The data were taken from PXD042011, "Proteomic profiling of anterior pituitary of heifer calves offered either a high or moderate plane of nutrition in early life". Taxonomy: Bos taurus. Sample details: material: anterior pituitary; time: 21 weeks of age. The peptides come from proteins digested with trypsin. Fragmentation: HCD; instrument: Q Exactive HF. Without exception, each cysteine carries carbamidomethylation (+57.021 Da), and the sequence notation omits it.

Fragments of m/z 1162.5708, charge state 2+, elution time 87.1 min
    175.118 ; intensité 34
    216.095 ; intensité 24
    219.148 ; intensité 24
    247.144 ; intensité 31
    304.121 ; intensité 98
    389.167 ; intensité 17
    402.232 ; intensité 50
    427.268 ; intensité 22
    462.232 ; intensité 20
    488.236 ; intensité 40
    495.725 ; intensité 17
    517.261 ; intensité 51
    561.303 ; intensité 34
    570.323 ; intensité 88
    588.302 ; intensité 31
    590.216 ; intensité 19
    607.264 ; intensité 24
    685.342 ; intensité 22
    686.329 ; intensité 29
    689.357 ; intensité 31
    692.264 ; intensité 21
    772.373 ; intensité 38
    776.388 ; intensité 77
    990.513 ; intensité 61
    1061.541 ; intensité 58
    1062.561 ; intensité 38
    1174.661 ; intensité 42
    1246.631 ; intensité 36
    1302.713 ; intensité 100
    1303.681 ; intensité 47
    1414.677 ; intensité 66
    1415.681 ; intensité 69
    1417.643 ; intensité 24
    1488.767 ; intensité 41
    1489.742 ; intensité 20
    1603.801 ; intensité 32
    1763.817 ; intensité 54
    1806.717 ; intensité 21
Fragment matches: y1 at 175.118 | internal TN at 216.095 | a2 at 219.148 | b2 at 247.144 | b4 at 462.232 | b5 at 561.303 | y5 at 588.302 | y6 at 689.357 | y7 at 776.388 | y9 at 990.513 | y10 at 1061.541 | y11 at 1174.661 | y13 at 1302.713 | b13-H2O at 1417.643 | y14 at 1488.767 | y15 at 1603.801 | y16 at 1763.817
Match: FVTNVCDWGALATISTQEGVR - firm
Elemental formula: C101H158N28O33S
Monoisotopic mass: 2323.1267 Da
Precursor error: +0.2 ppm
From protein: Cellular repressor of E1A stimulateds 1 (CREG1, F1MX50)
Protein positions: 62-82
Measured neutral mass: 2323.127 Da
Residues whose order the peaks leave open: F1-V2, T3-N4, G9-A10, T13-I14, Q17-V20